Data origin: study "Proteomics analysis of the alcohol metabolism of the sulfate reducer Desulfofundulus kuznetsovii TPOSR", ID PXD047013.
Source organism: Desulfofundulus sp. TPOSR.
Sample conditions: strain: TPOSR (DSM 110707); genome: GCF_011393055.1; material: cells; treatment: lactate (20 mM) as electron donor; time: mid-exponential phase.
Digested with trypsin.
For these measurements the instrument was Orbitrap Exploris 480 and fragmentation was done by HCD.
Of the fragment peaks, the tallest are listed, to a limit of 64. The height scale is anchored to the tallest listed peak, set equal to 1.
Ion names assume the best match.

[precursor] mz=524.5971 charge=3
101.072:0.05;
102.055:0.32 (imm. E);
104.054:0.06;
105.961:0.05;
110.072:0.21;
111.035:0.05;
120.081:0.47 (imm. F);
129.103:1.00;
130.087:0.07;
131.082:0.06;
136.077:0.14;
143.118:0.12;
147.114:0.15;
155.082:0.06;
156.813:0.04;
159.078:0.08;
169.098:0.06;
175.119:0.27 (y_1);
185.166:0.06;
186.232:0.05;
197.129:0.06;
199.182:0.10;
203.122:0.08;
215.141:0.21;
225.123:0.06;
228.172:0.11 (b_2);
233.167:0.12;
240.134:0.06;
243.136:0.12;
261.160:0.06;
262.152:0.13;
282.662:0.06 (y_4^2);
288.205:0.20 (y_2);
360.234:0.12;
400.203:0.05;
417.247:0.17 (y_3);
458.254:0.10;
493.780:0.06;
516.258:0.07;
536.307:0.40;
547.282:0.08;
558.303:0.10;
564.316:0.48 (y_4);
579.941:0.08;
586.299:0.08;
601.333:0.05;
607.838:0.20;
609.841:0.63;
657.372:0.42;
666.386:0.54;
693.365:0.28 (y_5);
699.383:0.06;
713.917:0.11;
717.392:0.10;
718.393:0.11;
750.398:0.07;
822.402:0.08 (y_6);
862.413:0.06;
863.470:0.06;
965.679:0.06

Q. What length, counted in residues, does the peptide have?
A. The peptide is 13 residues long.

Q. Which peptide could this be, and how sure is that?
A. VKFSSSNEEFEIR - 0.99

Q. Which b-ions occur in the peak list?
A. b2.

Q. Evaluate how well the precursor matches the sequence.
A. +4.3 ppm, based on a calculated m/z of 524.5949.